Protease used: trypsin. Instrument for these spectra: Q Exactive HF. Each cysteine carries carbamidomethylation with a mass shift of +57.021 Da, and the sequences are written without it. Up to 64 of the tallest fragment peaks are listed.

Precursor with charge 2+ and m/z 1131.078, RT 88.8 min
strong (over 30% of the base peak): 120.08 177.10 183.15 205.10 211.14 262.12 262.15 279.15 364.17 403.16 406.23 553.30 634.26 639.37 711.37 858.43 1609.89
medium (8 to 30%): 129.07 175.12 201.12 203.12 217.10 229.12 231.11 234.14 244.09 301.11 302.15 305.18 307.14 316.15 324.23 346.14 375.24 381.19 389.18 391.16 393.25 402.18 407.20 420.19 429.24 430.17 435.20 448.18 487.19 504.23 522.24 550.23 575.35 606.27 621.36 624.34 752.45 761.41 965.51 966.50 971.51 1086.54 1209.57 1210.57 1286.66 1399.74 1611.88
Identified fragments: immonium F 120.08 | b_3 262.12 | int PLLSLD 639.37 | int PL 211.14 | b_2 205.10 | a_2 177.10 | int PL-CO 183.15 | b_7-H2O 634.26 | y_7 711.37 | y_4 406.23 | y_15 1609.89 | y_8 858.43 | y_5 553.30 | y_2 234.14 | y_12 1286.66 | b_6-H2O 487.19 | int PLL 324.23 | b_5 448.18 | y_9 971.51 | b_5-H2O 430.17 | int SLD 316.15 | int FGAN(+0.98) 391.16 | int GAN(+0.98) 244.09 | y_3 305.18 | int GAN(+0.98)G 301.11 | y_13 1399.74 | a_5 420.19 | y_10 1086.54 | int LS 201.12 | y_6 624.34 | int LD 229.12 | int GA 129.07 | int GFP 302.15
What it could be:
  GFGAN(+0.98)GFPLLSLDIFSAFTASK | very likely, 95%
Formula: C107H157N23O31
Calculated mass: 2260.1416 Da
Backbone bonds with an ion: 15 of 21
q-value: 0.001
Species: Planoprotostelium fungivorum
Order not shown by the fragments: G1-F2, A4-N5, G6-F7, P8-L9, S11-L12, S21-K22